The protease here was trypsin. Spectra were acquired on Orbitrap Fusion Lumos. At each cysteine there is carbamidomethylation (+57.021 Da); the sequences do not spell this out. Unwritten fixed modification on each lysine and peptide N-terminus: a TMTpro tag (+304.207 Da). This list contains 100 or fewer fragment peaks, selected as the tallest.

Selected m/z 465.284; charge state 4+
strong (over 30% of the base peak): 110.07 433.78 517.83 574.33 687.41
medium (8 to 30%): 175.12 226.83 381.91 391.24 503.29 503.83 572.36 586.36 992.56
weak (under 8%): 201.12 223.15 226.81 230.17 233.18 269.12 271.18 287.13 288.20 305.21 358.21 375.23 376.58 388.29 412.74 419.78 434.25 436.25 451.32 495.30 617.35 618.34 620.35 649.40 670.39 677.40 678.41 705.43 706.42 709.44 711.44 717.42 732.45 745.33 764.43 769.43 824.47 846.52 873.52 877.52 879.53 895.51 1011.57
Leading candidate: EKPAHLAQSIR, 0.99
PTMs: only the fixed ones; Molecular formula: C70[13C]14H142N20[15N]4O22; Calculated monoisotopic mass: 1857.1082 Da; Matched intensity: 74%; Cleavages seen: 9 of 10; Measured neutral mass: 1857.107 Da; Residues the ladder does not order: E1-K2
Matched peaks: 110.07 = imm H, 175.12 = y(1), 201.12 = internal SI, 269.12 = internal AQS-H2O, 271.18 = y(2)-NH3, 287.13 = internal AQS, 288.20 = y(2), 305.21 = whole tag, 358.21 = y(3)-NH3, 375.23 = y(3), 391.24 = b(5) 3+, 412.74 = y(7) 2+, 433.78 = b(2) 2+, 495.30 = b(8) 3+, 503.29 = y(4), 517.83 = b(4) 2+, 574.33 = y(5), 586.36 = b(5) 2+, 670.39 = y(6)-NH3, 678.41 = b(7) 2+, 687.41 = y(6), 824.47 = y(7), 895.51 = y(8), 992.56 = y(9)